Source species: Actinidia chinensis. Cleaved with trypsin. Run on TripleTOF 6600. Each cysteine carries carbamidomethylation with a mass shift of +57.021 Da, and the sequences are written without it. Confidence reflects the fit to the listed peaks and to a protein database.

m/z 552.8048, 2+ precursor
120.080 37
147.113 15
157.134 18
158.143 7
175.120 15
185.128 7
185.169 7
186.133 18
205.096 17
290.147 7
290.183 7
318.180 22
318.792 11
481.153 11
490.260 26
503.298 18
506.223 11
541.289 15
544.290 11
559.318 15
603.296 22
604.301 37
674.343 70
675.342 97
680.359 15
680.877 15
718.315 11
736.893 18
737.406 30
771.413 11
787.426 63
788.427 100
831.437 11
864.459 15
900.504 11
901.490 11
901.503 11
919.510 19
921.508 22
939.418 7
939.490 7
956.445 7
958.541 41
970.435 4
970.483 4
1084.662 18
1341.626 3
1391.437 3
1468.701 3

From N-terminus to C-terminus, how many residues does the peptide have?
Number of residues: 9.

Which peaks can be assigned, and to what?
120.080 -> imm. F | 175.120 -> y1+ | 205.096 -> b2+ | 290.183 -> a3+ | 318.180 -> b3+ | 544.290 -> prec-NH3++ | 603.296 -> y4+ | 674.343 -> y5+ | 787.426 -> y6+ | 900.504 -> y7+ | 901.503 -> y7+ isotope

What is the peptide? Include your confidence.
  FGILANWQR (0.90)

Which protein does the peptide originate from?
Ubiquitin-conjugating enzyme E2 variant 1C like (CEY00_Acc22962, A0A2R6Q405), residues 111 to 119; number of other genes with the same peptide: 3.

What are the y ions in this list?
y1, y4, y5, y6 and y7.

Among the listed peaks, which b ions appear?
b2 and b3.

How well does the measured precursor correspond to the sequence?
By calculation the m/z is 552.8011, which means an error of +6.7 ppm.